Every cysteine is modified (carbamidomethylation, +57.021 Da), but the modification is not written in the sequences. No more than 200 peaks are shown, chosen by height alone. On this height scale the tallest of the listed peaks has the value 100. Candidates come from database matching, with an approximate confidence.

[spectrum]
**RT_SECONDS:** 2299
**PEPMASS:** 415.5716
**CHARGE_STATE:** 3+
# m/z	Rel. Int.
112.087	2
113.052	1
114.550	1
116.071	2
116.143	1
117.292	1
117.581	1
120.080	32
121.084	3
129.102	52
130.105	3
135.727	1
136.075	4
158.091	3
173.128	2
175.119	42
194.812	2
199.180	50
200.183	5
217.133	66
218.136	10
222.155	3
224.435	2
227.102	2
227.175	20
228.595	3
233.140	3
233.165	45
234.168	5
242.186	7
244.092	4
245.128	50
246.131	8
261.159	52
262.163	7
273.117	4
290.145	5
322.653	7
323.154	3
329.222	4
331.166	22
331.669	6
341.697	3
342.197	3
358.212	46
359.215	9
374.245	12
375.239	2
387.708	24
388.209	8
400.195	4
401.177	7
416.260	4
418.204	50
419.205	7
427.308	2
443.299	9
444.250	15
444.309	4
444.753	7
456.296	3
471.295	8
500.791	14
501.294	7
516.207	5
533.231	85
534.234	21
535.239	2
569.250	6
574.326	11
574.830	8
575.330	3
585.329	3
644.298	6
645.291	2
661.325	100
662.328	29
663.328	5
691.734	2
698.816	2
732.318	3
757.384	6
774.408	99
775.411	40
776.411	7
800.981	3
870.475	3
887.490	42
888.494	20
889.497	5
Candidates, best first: {"PFLIIKDQDR": "90%"}
PTMs: none | Theoretical neutral mass: 1243.6925 Da | Error: +0.4 ppm | Matched intensity: 90%
Identified fragments: Imm-R-NH3 112.087, Imm-F 120.080, Imm-F isotope 121.084, y(1)-NH3 158.091, y(1) 175.119, internal-LI-CO 199.180, internal-LI-CO isotope 200.183, a(2) 217.133, a(2) isotope 218.136, internal-LI 227.175, internal-FL-CO 233.165, internal-FL-CO isotope 234.168, internal-IK 242.186, internal-DQ 244.092, b(2) 245.128, b(2) isotope 246.131, internal-FL 261.159, internal-FL isotope 262.163, y(2)-NH3 273.117, y(2) 290.145, y(5)-NH3++ 322.653, y(5)-NH3++ isotope 323.154, y(5)++ 331.166, y(5)++ isotope 331.669, b(3) 358.212, b(3) isotope 359.215, internal-FLI 374.245, y(6)++ 387.708, y(6)++ isotope 388.209, y(3)-H2O 400.195, y(3)-NH3 401.177, y(3) 418.204, y(3) isotope 419.205, a(4) 443.299, y(7)++ 444.250, y(7)++ isotope 444.753, b(4) 471.295, y(8)++ 500.791, y(8)++ isotope 501.294, y(4)-NH3 516.207, y(4) 533.231, y(4) isotope 534.234, y(4) 2nd isotope 535.239, y(9)++ 574.326, y(9)++ isotope 574.830, y(9)++ 2nd isotope 575.330, y(5)-NH3 644.298, y(5) 661.325, y(5) isotope 662.328, y(5) 2nd isotope 663.328, y(6)-NH3 757.384, y(6) 774.408, y(6) isotope 775.411, y(6) 2nd isotope 776.411, y(7)-NH3 870.475, y(7) 887.490, y(7) isotope 888.494, y(7) 2nd isotope 889.497

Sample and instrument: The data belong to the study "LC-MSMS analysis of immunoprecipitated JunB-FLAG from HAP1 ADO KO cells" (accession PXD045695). Organism: Homo sapiens. The sample: strain: HAP1; material: cells; genotype: ADO knockout, transfected with JUNB-FLAG plasmid; health: chronic myelogenous leukemia derived cell line; treatment: non-targeting control siRNA; dose: 25 nM siRNA; medium: IMDM; extract: JUNB-FLAG immunoprecipitation (Flag-Trap), Arg-C digest. Instrument: Orbitrap Eclipse (fragmentation by HCD).